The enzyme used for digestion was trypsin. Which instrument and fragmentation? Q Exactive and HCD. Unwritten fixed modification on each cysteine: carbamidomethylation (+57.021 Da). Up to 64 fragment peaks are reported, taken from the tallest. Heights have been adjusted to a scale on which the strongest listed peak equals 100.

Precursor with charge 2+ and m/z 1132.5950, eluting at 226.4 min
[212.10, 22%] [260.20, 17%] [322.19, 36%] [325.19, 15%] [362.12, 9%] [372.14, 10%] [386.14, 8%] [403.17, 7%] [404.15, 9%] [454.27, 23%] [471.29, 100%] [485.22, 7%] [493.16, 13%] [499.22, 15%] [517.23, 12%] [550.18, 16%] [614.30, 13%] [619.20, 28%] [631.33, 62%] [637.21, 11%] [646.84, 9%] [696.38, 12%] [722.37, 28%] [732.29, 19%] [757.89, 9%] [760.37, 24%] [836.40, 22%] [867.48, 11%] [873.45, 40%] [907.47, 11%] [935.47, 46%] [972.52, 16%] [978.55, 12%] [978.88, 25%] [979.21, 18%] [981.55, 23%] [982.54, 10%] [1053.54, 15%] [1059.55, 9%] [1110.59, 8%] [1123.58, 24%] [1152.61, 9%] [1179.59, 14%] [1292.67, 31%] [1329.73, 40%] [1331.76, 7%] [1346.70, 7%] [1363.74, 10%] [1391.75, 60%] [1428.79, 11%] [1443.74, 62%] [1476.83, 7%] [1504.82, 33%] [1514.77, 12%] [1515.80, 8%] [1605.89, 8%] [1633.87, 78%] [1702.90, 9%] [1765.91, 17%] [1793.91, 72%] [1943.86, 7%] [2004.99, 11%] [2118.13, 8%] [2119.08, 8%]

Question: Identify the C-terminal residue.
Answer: K (lysine).

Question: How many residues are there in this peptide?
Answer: Length: 18 residues.

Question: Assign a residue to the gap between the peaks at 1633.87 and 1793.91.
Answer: Taking the difference yields 160.04, in agreement with cysteine (C) with carbamidomethylation, residue mass 160.03.

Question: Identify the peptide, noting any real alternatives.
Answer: (ac)-METLYRVPFLVLECPNLK, probability 99%

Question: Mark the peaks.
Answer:
260.20	y2
471.29	y4
631.33	y5
760.37	y6
873.45	y7
972.52	y8
1329.73	y11
1428.79	y12
981.55	y16^2
404.15	b3
517.23	b4
836.40	b6
935.47	b7
1179.59	b9
1292.67	b10
646.84	b10^2
1391.75	b11
696.38	b11^2
1504.82	b12
1633.87	b13
1793.91	b14
2004.99	b16
1059.55	b17^2
454.27	y4-17
614.30	y5-17
386.14	b3-18
499.22	b4-18
907.47	a7
1363.74	a11
1476.83	a12
1765.91	a14
1123.58	prec-18^2
212.10	internal PN
325.19	internal PNL
372.14	internal CPN
403.17	internal LEC
485.22	internal CPNL